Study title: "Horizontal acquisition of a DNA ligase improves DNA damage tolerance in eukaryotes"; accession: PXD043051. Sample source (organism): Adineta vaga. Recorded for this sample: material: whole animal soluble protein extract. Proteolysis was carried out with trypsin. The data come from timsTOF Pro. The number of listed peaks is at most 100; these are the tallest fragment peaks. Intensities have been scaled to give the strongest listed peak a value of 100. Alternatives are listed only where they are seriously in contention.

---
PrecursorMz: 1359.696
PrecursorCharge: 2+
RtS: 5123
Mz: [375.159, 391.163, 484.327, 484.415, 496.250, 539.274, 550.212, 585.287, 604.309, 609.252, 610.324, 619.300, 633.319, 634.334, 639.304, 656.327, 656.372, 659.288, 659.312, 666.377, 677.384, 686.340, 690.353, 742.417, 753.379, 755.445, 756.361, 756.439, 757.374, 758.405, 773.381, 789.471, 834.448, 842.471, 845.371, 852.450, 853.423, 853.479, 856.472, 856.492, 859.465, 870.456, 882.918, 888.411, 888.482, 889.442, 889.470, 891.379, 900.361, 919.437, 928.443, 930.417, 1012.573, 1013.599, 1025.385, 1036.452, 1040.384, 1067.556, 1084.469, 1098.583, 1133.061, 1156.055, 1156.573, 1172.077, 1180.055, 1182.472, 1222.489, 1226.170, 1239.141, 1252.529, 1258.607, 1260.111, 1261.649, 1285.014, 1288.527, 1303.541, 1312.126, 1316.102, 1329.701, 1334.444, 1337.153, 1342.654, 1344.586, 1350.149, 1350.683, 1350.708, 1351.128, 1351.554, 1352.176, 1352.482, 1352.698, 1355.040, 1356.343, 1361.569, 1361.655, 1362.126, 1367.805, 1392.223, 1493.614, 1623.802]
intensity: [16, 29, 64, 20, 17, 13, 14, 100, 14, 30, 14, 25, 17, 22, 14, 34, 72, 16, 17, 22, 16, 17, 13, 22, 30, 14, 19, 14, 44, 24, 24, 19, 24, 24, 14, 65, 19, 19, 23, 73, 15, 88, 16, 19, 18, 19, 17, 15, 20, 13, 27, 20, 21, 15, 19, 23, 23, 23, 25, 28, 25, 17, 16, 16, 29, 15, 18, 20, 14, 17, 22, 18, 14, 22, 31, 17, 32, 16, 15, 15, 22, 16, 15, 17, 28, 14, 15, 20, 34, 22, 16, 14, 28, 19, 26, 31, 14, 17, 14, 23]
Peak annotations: y4 = 484.327; y6 +GD = 656.372; y7 +V = 755.445; y8 +T = 856.492; y10 +GV = 1012.573; y13 +ETS = 1329.701; y20²⁺ = 1067.556; b5 = 585.287; b6 +A = 656.327; b7 +T = 757.374; b8 +I = 870.456; b6-NH3 = 639.304; b8-H2O = 852.450; b8-NH3 = 853.423; precursor-H2O²⁺ = 1350.683
First choice: LENDLATIQVYEETSGVTVGDPVLR
P(correct): 90%
Alternatives: none
PTMs: none
Formula: C118H192N30O43
Share of listed intensity explained: 29%
Bond coverage: 10 of 24
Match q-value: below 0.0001